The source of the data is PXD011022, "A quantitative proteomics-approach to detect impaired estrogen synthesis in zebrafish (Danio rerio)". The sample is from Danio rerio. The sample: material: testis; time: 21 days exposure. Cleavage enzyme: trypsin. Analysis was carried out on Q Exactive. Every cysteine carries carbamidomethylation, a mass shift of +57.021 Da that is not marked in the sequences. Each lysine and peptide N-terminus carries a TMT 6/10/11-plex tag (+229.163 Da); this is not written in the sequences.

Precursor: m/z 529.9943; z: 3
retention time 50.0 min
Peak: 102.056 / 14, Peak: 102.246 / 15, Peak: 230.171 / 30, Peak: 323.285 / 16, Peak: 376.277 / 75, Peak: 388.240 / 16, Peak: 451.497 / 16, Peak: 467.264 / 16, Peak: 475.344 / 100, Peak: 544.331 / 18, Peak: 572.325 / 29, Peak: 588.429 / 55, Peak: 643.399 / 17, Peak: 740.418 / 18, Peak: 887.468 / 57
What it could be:
  TGPSVSELIVK (almost certain)
PTMs: only the fixed ones
Calculated mass: 1586.9649 Da
Error: -2.4 ppm
Backbone bonds with an ion: 6 of 10
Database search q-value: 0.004
Protein match: Histone H1 (zgc:110425, Q503M9)
Residues: 21-31
Protein's organism: Danio rerio
Peak labels: imm(E) = 102.056, cleaved tag = 230.171, y1 = 376.277, b2 = 388.240, y2 = 475.344, a4 = 544.331, b4 = 572.325, y3 = 588.429, b6-18 = 740.418, b7 = 887.468